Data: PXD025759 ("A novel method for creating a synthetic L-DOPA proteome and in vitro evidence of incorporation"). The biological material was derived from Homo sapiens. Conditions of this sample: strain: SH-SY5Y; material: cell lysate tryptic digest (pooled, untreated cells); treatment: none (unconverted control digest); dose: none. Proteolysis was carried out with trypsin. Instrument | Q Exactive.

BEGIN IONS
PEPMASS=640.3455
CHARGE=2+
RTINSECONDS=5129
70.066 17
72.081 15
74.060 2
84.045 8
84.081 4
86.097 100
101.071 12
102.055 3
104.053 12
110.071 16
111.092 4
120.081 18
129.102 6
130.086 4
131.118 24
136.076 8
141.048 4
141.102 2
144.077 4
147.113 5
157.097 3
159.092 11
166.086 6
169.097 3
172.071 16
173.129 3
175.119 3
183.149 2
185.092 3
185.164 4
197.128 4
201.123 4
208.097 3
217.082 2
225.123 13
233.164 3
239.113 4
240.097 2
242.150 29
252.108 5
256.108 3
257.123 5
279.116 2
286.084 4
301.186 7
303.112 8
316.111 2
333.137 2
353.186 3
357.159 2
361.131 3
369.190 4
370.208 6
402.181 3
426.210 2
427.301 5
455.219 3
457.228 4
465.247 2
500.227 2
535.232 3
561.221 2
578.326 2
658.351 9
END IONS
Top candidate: no reliable match